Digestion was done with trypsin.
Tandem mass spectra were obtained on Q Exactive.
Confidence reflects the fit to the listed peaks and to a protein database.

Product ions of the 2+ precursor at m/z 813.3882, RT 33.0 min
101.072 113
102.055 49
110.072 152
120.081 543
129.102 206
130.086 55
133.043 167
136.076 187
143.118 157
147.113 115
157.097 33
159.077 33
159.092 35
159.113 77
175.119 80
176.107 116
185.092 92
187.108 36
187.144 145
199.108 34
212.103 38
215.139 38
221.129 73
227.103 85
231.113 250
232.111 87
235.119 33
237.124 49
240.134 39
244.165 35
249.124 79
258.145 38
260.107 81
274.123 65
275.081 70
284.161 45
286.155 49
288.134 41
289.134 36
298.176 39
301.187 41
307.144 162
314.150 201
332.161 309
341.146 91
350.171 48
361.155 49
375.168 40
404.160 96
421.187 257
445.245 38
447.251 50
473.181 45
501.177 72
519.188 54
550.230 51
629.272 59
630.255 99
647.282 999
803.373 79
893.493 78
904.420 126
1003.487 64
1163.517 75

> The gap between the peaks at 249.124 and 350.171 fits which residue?
Gap 101.047: threonine (T), residue mass 101.048.

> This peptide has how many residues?
Its length is 14 residues.

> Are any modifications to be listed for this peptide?
Yes: carbamidomethylation on C5 and carbamidomethylation on C13.

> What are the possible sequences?
- FTTLC(cam)VTGVPENC(cam)K	confident, 99%

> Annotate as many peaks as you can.
  102.055 Imm-E
  120.081 Imm-F
  129.102 y1-H2O
  130.086 y1-NH3
  133.043 Imm-C(cam)
  147.113 y1
  157.097 int GV
  159.077 int TG
  187.144 int TL-CO
  199.108 int PE-CO
  215.139 int TL
  221.129 a2
  227.103 int PE
  231.113 b2-H2O
  232.111 int C(cam)V-CO
  240.134 int VTG-H2O
  249.124 b2
  258.145 int VTG
  260.107 int C(cam)V
  274.123 int LC(cam)
  275.081 int NC(cam)
  289.134 y2-H2O
  307.144 y2
  332.161 b3-H2O
  341.146 int PEN
  350.171 b3
  361.155 int C(cam)VT
  375.168 int TLC(cam)
  404.160 y3-NH3
  421.187 y3
  445.245 b4-H2O
  501.177 int PENC(cam)
  550.230 y4
  629.272 y5-H2O
  630.255 y5-NH3
  647.282 y5
  803.373 y7
  904.420 y8
  1003.487 y9
  1163.517 y10

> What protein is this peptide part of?
Xanthine dehydrogenase/oxidase (LOC100054688, A0A9L0RKU6), residues 1349 to 1362; it is shared, with other genes numbering 3.

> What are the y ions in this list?
y1, y2, y3, y4, y5, y7, y8, y9 and y10.

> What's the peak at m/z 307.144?
It is y2 at m/z 307.144: the last 2 residues (CK), charge 1+.